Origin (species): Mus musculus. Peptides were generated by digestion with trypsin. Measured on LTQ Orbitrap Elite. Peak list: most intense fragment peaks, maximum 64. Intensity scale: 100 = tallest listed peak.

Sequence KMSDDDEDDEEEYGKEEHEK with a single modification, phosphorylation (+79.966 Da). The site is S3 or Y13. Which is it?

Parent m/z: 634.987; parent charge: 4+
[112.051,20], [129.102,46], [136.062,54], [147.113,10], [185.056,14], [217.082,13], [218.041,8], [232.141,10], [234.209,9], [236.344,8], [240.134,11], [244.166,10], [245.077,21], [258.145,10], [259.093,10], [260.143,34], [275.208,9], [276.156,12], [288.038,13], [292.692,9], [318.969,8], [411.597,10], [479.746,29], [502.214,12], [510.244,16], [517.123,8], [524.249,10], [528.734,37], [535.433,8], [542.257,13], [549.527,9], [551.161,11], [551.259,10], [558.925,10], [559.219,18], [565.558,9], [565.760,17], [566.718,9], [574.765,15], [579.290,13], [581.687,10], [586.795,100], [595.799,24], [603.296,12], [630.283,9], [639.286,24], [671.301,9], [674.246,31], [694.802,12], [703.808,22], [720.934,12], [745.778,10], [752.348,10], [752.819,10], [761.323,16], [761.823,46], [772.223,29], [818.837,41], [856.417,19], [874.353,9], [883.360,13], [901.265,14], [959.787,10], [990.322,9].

Result: site S3, KMS[Phospho]DDDEDDEEEYGKEEHEK. Take y10++ at 639.286, b6+ at 772.223 and y13++ at 818.837: this evidence fits S3 and not Y13.

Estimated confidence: 99%
Labelled peaks:
  129.102 y1-H2O+
  147.113 y1+
  258.145 y2-H2O+
  260.143 b2+
  276.156 y2+
  510.244 y8++
  524.249 y4-H2O+
  542.257 y4+
  559.219 b5-H3PO4+
  565.760 y9-H2O++
  574.765 y9++
  630.283 y10-H2O++
  639.286 y10++
  671.301 y5+
  674.246 b6-H3PO4+
  694.802 y11-H2O++
  703.808 y11++
  761.323 y12++
  772.223 b6+
  818.837 y13++
  856.417 y7+
  874.353 y14-H2O++
  883.360 y14++
  901.265 b7+